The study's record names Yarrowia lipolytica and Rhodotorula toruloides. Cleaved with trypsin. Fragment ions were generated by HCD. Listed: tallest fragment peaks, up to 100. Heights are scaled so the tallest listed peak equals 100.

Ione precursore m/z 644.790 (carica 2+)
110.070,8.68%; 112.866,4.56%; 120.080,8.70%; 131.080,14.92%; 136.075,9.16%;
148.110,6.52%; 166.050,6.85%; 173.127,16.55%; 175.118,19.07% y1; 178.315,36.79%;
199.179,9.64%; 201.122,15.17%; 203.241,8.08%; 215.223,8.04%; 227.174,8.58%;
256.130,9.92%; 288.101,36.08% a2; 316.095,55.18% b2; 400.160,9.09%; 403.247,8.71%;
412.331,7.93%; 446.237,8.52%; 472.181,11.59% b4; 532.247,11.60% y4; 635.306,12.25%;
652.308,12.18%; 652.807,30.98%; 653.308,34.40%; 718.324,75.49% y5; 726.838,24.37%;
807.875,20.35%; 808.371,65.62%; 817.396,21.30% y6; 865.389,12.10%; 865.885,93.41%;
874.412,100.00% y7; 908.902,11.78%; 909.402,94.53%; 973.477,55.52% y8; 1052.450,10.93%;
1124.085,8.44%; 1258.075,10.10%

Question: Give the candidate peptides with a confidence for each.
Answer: SC(+125.05)VGVWQNDR
Probability: 99%

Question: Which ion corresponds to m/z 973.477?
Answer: mz=973.477; ion=y8; description=the last 8 residues (VGVWQNDR), charge 1+